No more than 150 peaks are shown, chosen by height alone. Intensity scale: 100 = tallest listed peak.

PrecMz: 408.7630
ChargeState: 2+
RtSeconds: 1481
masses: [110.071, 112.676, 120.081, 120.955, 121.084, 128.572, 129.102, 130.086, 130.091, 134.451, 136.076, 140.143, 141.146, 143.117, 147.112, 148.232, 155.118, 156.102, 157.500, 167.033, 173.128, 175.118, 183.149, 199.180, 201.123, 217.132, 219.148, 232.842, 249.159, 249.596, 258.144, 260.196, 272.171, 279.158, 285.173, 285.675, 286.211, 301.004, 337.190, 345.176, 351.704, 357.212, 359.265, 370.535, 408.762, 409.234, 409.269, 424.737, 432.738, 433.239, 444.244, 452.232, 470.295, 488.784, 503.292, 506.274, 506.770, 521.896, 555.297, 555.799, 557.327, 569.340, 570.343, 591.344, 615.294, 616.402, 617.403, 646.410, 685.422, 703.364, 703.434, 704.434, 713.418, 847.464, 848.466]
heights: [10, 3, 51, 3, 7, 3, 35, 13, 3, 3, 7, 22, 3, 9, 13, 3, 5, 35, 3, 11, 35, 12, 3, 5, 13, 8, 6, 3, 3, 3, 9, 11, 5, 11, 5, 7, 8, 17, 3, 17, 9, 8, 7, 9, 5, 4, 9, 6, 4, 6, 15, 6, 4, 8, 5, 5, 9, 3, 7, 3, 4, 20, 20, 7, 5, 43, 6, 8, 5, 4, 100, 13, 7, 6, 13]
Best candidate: LSGK(lac)VLK (confidence 80%)
Neutral mass: 815.511 Da
Marked peaks: 129.102 (y1-H2O), 130.086 (y1-NH3), 147.112 (y1), 173.128 (a2), 201.123 (b2), 258.144 (b3), 260.196 (y2), 345.176 (internal SGK(lac)), 357.212 (internal GK(lac)V), 359.265 (y3), 408.762 (prec^2), 444.244 (internal SGK(lac)V), 470.295 (internal GK(lac)VL), 557.327 (b5), 616.402 (y5), 617.403 (y5 iso1), 685.422 (y6-H2O), 703.434 (y6), 704.434 (y6 iso1)

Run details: The origin of the sample is Frankliniella sp. BIOUG14947-G11. The sample: material: whole insect; extract: anti-lactyllysine immunoaffinity enrichment. For digestion, trypsin was used. Precursors were fragmented using HCD; instrument: Q Exactive HF.